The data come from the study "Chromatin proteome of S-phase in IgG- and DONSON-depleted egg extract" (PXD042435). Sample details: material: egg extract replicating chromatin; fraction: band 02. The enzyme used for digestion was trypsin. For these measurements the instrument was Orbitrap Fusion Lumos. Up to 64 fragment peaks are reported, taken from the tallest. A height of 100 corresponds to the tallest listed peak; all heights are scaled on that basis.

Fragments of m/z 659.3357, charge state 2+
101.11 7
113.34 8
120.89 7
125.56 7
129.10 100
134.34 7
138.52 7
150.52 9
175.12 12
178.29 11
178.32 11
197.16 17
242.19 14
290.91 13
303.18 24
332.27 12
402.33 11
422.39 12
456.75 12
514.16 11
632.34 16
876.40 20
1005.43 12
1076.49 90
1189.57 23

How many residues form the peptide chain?
Number of residues: 11.

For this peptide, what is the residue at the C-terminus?
Arginine, i.e. R.

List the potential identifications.
  KIAEDELSEQR [99%]

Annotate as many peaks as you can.
175.12 -> y1, 303.18 -> y2, 632.34 -> y5, 876.40 -> y7, 1005.43 -> y8, 1076.49 -> y9, 1189.57 -> y10, 242.19 -> b2, 101.11 -> a1

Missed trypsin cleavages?
Missed after K1; count 1.

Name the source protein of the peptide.
Plectin isoform X1 (plec.S, A0A8J1L4U2), residues 3133 to 3143 (shared; other genes: 1).